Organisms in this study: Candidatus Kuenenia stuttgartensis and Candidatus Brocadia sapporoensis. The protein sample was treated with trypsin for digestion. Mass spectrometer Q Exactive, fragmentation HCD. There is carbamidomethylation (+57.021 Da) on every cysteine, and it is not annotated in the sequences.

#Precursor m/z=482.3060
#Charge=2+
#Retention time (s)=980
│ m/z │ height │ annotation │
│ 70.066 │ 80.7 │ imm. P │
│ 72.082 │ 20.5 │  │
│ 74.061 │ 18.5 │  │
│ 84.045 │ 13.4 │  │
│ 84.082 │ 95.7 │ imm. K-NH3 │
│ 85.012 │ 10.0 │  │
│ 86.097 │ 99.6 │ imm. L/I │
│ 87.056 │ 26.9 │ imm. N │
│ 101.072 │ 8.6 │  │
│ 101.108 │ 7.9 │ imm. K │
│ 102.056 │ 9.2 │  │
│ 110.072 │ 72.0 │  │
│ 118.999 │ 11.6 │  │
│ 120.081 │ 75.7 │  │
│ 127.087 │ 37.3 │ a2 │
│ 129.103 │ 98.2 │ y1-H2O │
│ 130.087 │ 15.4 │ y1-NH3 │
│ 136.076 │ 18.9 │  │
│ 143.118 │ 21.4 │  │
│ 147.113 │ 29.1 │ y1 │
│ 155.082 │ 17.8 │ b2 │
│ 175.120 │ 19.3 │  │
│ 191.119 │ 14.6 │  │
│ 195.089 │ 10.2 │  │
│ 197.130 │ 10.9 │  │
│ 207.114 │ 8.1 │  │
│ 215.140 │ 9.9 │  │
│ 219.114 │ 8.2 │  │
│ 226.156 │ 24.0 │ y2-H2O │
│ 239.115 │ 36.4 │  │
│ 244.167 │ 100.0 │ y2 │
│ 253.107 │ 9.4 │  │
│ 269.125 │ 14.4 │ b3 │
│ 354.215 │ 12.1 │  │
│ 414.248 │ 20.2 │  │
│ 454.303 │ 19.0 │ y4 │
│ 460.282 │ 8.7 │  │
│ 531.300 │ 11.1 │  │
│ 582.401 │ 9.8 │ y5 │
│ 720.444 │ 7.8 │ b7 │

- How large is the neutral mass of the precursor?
  It is 962.597 Da, since (m/z − 1.00728) × 2 gives that value.

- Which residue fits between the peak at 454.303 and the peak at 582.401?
  The separation is 128.098, consistent with lysine (K) at residue mass 128.095.

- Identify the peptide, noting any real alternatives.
  GPNIKPLPK (confidence 0.99)

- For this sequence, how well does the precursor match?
  Using the theoretical m/z of 482.3029, one obtains an error of +6.4 ppm.